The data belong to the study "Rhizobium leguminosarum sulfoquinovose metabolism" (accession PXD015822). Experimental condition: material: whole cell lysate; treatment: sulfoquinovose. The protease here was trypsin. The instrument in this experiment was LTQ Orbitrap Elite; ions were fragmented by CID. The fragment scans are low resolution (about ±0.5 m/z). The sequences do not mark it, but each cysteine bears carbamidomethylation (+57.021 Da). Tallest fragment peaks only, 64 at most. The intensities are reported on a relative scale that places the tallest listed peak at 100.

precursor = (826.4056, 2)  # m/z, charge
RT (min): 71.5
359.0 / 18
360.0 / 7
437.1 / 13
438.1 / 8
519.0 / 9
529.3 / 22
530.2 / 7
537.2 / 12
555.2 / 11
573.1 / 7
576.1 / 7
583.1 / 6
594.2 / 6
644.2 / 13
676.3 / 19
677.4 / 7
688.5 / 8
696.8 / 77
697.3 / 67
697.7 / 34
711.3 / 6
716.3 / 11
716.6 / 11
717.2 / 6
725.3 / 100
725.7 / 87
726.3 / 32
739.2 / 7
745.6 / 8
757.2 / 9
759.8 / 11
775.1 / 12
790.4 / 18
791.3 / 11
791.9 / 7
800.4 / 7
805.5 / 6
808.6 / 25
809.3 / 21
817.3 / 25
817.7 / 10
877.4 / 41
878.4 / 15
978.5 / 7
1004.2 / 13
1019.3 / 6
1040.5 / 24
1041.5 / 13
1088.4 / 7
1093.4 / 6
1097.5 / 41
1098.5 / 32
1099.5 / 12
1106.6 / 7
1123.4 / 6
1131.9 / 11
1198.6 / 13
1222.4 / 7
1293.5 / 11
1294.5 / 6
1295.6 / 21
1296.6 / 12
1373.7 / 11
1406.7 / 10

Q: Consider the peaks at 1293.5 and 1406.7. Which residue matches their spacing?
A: Subtraction gives 113.2, which matches the residue mass of leucine or isoleucine (L/I) (113.1).

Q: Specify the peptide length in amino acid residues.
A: Residues: 16.

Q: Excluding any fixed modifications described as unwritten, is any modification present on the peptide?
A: None.

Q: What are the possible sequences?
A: SDGPPTGYSNFGLLAR (confident)

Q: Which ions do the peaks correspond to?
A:
359.0	y3
437.1	b5-17
529.3	y5
530.2	y5+i
537.2	b6-18
555.2	b6
594.2	b7-18
676.3	y6
677.4	y6+i
696.8	y13^2
725.3	y14^2
757.2	b8-18
775.1	b8
790.4	y7
791.3	y7+i
817.3	prec-18^2
877.4	y8
878.4	y8+i
1040.5	y9
1041.5	y9+i
1097.5	y10
1098.5	y10+i
1123.4	b11
1198.6	y11
1293.5	b13
1294.5	b13+i
1295.6	y12
1296.6	y12+i
1406.7	b14

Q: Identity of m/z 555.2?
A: Ion b6 is the peak at m/z 555.2: the first 6 residues (SDGPPT), charge 1+.